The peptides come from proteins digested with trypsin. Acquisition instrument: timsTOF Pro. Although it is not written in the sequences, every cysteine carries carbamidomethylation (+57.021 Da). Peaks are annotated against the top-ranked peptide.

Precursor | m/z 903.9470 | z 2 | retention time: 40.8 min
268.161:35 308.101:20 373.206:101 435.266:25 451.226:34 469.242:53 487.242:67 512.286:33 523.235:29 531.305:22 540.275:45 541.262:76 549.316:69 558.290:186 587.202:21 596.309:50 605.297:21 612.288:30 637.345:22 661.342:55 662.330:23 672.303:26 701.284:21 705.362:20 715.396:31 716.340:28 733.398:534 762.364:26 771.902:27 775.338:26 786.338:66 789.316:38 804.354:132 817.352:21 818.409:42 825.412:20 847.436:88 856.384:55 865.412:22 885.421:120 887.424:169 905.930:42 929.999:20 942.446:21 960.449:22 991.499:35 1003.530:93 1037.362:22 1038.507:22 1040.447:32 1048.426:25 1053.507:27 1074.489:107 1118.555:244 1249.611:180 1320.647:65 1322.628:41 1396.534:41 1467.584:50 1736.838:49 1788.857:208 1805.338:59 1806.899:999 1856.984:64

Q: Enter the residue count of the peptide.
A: It has 17 residues.

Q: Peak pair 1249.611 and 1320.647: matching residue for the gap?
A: Difference 71.036, in line with alanine (A) (residue mass 71.037).

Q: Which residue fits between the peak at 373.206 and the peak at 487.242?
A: Peak-to-peak difference 114.036; matches asparagine (N), residue mass 114.043.

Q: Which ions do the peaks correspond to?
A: 268.161 b3-H2O | 373.206 b4 | 435.266 y3 | 469.242 b5-H2O | 487.242 b5 | 531.305 y4-H2O | 540.275 b6-H2O | 541.262 b6-NH3 | 549.316 y4 | 558.290 b6 | 672.303 b7-NH3 | 715.396 y6-H2O | 733.398 y6 | 786.338 b8-H2O | 804.354 b8 | 847.436 y7 | 885.421 b9-H2O | 887.424 y8-NH3 | 942.446 b10-H2O | 960.449 b10 | 1003.530 y9 | 1074.489 b11 | 1118.555 y10 | 1249.611 y11 | 1320.647 y12

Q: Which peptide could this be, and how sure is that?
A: {"ATISNAMDVGNPSNFIR": 0.99}

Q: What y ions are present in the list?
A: y3, y4, y6, y7, y9, y10, y11 and y12.